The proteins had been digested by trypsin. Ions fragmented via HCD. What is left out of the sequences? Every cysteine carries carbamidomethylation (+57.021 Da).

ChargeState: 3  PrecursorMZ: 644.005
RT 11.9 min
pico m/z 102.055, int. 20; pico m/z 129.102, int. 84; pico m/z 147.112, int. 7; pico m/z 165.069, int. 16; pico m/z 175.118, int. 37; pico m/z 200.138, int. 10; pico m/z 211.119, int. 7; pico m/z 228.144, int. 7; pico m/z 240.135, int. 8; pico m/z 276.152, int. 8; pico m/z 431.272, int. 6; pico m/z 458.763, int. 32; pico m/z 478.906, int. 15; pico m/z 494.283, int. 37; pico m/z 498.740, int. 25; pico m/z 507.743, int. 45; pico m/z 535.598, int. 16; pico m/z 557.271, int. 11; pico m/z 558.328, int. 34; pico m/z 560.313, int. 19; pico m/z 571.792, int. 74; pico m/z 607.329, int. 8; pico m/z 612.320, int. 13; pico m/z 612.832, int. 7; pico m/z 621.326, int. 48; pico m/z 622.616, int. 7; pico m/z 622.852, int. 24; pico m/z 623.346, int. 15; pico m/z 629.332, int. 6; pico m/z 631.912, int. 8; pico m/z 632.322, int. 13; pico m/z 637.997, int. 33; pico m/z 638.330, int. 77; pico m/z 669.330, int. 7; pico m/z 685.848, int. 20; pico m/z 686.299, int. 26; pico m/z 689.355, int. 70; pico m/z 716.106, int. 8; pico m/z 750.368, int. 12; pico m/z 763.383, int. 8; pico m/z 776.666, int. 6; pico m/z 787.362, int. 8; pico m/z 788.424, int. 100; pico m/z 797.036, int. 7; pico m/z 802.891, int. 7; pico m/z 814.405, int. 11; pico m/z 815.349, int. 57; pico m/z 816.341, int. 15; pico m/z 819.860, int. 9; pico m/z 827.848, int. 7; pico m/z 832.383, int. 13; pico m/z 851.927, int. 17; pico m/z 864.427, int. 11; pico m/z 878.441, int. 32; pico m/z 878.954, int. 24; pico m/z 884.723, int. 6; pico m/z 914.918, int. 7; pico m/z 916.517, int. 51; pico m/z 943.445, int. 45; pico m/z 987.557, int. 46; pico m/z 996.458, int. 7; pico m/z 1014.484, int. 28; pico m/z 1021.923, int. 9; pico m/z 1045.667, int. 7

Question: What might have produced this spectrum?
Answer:
* ARAEEEEKAKVEEQKR [99%]

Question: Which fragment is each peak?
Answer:
102.055 Imm-E
175.118 y1+
200.138 int(KA)
211.119 b2-NH3+
228.144 b2+
431.272 y3+
458.763 y7++
494.283 y8++
498.740 b9-H2O++
507.743 b9++
557.271 b5+
558.328 y9++
560.313 y4+
571.792 b10++
612.320 b11-H2O++
621.326 b11++
622.852 y10++
637.997 precursor-H2O+++
638.330 precursor-NH3+++
685.848 b12++
689.355 y5+
750.368 b13++
788.424 y6+
814.405 b14++
815.349 b7+
851.927 y14++
878.441 b15++
916.517 y7+
943.445 b8+
987.557 y8+
1014.484 b9+

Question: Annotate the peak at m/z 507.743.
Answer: m/z 507.743 is b9++: the first 9 residues (ARAEEEEKA), charge 2+.

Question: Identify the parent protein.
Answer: Caldesmon (CALD1, Q05682), residues 373 to 388.

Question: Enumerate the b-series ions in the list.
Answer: b2, b5, b7, b8, b9, b10, b11, b12, b13, b14 and b15.

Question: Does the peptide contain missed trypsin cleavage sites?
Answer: 4; cleavage was missed after R2, K8, K10 and K15.